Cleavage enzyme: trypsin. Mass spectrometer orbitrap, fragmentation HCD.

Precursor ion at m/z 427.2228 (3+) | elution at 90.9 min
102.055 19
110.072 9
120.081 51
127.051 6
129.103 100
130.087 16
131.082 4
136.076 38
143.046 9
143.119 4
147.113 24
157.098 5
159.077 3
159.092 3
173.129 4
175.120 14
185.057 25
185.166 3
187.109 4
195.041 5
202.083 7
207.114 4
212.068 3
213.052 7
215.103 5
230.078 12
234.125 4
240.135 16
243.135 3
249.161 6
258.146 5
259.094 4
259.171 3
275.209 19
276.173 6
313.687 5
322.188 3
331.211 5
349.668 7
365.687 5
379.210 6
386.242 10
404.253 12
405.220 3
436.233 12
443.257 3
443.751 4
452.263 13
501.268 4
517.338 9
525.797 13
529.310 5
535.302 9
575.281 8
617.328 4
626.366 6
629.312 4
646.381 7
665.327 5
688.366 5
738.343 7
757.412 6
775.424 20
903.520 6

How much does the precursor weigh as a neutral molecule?
Result 1278.647 Da; calc: (m/z − 1.00728) × 3.

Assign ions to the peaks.
y1 +K at 147.113, y2 +K at 275.209, y3 +E at 404.253, y4 +L at 517.338, y4²⁺ at 259.171, y5 +E at 646.381, y6 +E at 775.424, y7 +K at 903.520, y7²⁺ at 452.263, y8²⁺ +F at 525.797, b2 +DN at 230.078, y1-H2O at 129.103, y1-NH3 at 130.087, y3-H2O at 386.242, y6-H2O at 757.412, y6-H2O²⁺ at 379.210, y7-H2O²⁺ at 443.257, y7-NH3²⁺ at 443.751, b2-H2O at 212.068, b2-NH3 at 213.052, a2 at 202.083, immonium E at 102.055, immonium F at 120.081

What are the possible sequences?
DNFKEELEKK, 99%